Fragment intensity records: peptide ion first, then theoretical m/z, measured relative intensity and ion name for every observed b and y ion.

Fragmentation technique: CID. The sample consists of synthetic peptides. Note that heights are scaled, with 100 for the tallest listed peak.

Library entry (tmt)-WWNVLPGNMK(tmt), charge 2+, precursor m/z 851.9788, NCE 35
376.276	4	y1
388.220	2	y5++
416.250	10	b1
507.316	4	y2
602.329	6	b2
621.359	3	y3
678.381	4	y4
716.372	22	b3
775.433	100	y5
815.440	40	b4
888.517	29	y6
928.524	57	b5
987.586	7	y7
1082.599	3	b7
1101.629	12	y8
1287.708	14	y9
1327.682	2	b9

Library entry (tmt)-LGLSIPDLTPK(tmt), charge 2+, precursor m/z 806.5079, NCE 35
343.254	9	b1
376.276	11	y1
400.276	9	b2
473.328	69	y2
506.816	1	y7++
513.360	18	b3
574.376	10	y3
600.392	41	b4
687.460	49	y4
713.476	74	b5
899.540	100	y6
925.556	48	b7
1012.624	9	y7
1038.640	12	b8
1099.656	14	y8
1139.687	27	b9
1212.740	3	y9
1269.762	9	y10

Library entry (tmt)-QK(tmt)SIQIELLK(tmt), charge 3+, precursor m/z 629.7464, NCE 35
301.726	2	y3++
358.229	7	b1
376.276	31	y1
401.763	14	b3++
458.305	41	b4++
489.360	44	y2
522.334	86	b5++
578.876	59	b6++
586.876	2	y8++
602.444	35	y3
643.398	100	b7++
699.940	84	b8++
715.487	2	b2
731.486	40	y4
756.482	29	b9++
765.505	12	y9++
802.519	2	b3
844.570	29	y5
915.603	5	b4
972.629	14	y6
1043.661	3	b5
1085.713	3	y7
1156.745	1	b6
1172.745	2	y8
1285.788	2	b7
1398.872	1	b8

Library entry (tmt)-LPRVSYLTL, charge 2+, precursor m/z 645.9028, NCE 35
233.150	12	y2
343.254	100	b1
391.758	7	b5++
473.290	18	b6++
529.832	63	b7++
580.355	100	b8++
596.408	5	b3
695.397	2	y6
782.509	4	b5
945.572	9	b6
948.551	84	y8
1058.656	25	b7
1159.704	4	b8

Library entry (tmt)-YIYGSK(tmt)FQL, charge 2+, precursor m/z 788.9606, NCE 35
393.234	38	b1
506.318	35	b2
585.850	28	b6++
659.384	36	b7++
669.381	23	b3
723.413	100	b8++
726.402	9	b4
764.487	10	y4
813.434	5	b5
851.519	9	y5
908.540	39	y6
1071.604	69	y7
1170.692	2	b6
1184.688	39	y8
1317.761	2	b7

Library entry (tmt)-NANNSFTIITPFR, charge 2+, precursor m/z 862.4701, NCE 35
344.213	50	b1
415.250	32	b2
419.240	50	y3
497.790	4	y8++
520.288	68	y4
529.293	32	b3
598.327	7	y10++
633.372	50	y5
643.336	50	b4
690.867	4	y12++
730.368	46	b5
746.456	32	y6
847.504	50	y7
877.437	32	b6
978.484	68	b7
994.572	39	y8
1081.604	46	y9
1091.568	82	b8
1195.647	43	y10
1204.652	100	b9
1305.700	93	b10
1309.690	68	y11
1380.727	75	y12
1549.821	25	b12